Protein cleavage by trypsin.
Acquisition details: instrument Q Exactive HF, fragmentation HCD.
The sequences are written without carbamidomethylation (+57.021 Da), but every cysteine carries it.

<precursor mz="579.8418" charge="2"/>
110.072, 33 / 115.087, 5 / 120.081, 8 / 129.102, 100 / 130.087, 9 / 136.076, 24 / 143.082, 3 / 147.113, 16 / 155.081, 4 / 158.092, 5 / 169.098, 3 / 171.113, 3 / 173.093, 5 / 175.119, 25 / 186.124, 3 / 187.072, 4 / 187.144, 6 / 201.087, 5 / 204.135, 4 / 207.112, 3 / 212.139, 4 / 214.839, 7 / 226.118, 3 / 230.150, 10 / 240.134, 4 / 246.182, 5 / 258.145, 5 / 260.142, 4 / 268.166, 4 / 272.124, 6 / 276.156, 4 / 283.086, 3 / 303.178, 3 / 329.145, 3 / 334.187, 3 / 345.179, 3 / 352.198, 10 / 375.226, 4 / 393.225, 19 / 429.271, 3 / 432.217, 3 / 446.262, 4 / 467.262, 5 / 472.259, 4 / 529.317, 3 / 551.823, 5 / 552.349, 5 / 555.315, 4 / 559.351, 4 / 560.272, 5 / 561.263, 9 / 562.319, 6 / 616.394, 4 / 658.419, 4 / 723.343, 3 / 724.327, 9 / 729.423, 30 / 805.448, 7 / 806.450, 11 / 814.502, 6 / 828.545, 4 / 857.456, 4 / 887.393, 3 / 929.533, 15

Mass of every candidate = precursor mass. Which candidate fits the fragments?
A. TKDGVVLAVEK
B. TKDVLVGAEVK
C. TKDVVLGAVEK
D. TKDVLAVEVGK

A: TKDGVVLAVEK.

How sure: 0.99
Fragment ions:
147.113 y1 +K
276.156 y2 +E
375.226 y3 +V
446.262 y4 +A
559.351 y5 +L
658.419 y6 +V
814.502 y8 +GV
929.533 y9 +D
529.317 y10(2+) +K
230.150 b2 +TK
345.179 b3 +D
129.102 y1-H2O
130.087 y1-NH3
258.145 y2-H2O
212.139 b2-H2O